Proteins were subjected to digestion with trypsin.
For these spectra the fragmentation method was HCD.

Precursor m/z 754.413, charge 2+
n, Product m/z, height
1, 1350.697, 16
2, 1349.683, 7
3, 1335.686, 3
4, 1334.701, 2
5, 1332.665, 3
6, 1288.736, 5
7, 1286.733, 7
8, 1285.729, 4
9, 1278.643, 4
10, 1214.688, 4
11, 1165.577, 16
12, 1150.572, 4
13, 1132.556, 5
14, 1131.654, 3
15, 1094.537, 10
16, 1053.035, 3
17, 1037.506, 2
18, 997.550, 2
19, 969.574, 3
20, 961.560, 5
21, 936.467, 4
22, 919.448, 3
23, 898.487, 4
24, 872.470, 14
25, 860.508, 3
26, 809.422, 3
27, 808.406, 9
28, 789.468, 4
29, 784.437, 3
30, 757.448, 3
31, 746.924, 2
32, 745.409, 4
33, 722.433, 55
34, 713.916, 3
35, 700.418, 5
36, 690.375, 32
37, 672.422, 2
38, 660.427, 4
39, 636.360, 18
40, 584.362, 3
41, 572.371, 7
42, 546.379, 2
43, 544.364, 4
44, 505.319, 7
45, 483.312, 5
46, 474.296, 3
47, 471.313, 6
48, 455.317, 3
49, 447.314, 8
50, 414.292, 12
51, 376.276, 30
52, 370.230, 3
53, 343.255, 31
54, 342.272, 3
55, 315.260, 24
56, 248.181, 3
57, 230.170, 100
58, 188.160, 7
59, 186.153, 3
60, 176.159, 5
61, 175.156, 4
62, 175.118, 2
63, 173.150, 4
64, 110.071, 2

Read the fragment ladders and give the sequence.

The neutral mass of the precursor (m/z 754.413, 2+) is 1506.811 Da.

y ions in order from the C-terminus, measured from water plus a proton (19.018):
y1 376.276: +357.258 = K(+229.16)
y2 505.319: +129.043 = E
y3 636.360: +131.041 = M
y5 808.406: +172.046 = a gap that could be D + G
y6 936.467: +128.061 = Q
y7 1037.506: +101.039 = T
y8 1094.537: +57.031 = G
y9 1165.577: +71.040 = A
The gap from the last y ion to the whole peptide (MH+) is 342.24, which corresponds to L/I with the terminal +229.16

Reading the b ions from the N-terminus, with a proton (1.007) as the start:
b1 343.255: +342.248 = L/I with the terminal +229.16
b2 414.292: +71.037 = A
b3 471.313: +57.021 = G
b5 700.418: +229.105 = a gap that could be Q + T
b6 757.448: +57.030 = G
b7 872.470: +115.022 = D
b9 1132.556: +260.086 = a gap that could be E + M
MH+ - H2O - last b ion: 357.25 = K(+229.16)

The spectrum is assigned to [+229.1629]-IAGTQGDMEK[+229.1629], calculated mass 1506.812 Da. The ladders do not distinguish L from I.

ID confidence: 0.99
Assignments:
230.170  tag ion
315.260  a(1)+
343.255  b(1)+
376.276  y(1)+
414.292  b(2)+
471.313  b(3)+
505.319  y(2)+
636.360  y(3)+
672.422  a(5)+
700.418  b(5)+
745.409  parent-H2O++
757.448  b(6)+
808.406  y(5)+
872.470  b(7)+
919.448  y(6)-NH3+
936.467  y(6)+
1037.506  y(7)+
1094.537  y(8)+
1132.556  b(9)+
1165.577  y(9)+